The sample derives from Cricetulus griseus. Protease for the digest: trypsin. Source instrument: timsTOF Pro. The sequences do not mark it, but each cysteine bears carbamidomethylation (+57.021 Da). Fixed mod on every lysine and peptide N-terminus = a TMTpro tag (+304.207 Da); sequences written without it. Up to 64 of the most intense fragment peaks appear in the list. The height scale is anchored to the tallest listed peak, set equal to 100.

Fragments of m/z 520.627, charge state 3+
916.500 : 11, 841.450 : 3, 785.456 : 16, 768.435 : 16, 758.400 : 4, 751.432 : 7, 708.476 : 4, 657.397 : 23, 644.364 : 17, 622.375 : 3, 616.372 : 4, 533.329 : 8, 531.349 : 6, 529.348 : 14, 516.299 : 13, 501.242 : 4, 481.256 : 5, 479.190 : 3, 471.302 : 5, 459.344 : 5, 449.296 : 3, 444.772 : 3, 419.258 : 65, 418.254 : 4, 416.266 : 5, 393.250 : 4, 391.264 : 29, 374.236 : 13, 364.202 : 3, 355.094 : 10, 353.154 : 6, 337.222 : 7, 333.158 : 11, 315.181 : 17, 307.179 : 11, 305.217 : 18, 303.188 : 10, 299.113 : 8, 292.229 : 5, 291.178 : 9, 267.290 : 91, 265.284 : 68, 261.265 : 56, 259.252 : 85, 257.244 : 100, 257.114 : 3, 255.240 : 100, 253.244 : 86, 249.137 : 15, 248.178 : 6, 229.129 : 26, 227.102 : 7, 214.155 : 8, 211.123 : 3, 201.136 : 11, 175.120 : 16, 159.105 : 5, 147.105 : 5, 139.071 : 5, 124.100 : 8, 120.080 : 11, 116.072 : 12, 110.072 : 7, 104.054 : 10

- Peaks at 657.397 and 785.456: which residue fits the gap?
  The separation is 128.059, consistent with glutamine (Q) at residue mass 128.059.

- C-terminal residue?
  Residue: arginine (R).

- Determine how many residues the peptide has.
  Residue count: 10.

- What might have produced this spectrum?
  * NPQMQQLIQR, probability 0.99

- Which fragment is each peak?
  [(104.054, "imm. M"), (175.120, "y1+"), (391.264, "a1+"), (416.266, "y3+"), (419.258, "b1+"), (529.348, "y4+"), (616.372, "a3+"), (644.364, "b3+"), (657.397, "y5+"), (768.435, "y6-NH3+"), (785.456, "y6+"), (916.500, "y7+")]

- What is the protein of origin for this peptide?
  Ubiquilin-2 isoform X2 (Ubqln2, A0A9J7GK18), residues 227 to 236 (shared; other genes: 4).